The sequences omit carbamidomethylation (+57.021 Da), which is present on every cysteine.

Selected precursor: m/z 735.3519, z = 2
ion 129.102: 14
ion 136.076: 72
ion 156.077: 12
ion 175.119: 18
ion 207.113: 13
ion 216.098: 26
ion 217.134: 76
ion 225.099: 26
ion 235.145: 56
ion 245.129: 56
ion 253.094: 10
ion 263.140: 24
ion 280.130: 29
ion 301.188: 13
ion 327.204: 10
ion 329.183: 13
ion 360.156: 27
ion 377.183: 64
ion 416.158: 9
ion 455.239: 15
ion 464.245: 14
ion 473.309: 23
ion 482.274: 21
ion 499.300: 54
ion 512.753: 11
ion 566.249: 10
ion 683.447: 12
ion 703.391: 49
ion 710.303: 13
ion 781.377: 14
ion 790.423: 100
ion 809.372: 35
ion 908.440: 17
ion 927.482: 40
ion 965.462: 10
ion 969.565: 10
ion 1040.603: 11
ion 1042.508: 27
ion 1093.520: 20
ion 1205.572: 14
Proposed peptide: WAGHNSGVVGQPFN
Assignment confidence: very high, 99%
Modified residues: none
Matched intensity: 22%
Backbone bonds with an ion: 7 of 13
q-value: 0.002
Protein: Major outer membrane protein (HMPREF0397_1003, D5RCR8)
Location: 200-213
Species: Fusobacterium nucleatum
Precursor neutral mass: 1468.689 Da
Termini: one end was not made by the enzyme
Order not fixed by the main ion series: W1-N5, S6-G7, F13-N14
Peak annotations: 280.130 = y2 +FN, 377.183 = y3 +P, 566.249 = b5, 710.303 = b7 +SG, 809.372 = b8 +V, 908.440 = b9 +V, 965.462 = b10 +G, 1093.520 = b11 +Q, 360.156 = y3-NH3, 781.377 = a8

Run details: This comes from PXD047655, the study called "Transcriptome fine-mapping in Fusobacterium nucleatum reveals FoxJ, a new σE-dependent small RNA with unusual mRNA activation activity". The sample was sourced from Fusobacterium nucleatum subsp. nucleatum ATCC 23726. Sample conditions: strain: ATCC 23726; material: cells; genome: NZ_CP028109.1. Peptides were generated by digestion with trypsin. Fragmentation was carried out by HCD, with Orbitrap Fusion as the instrument.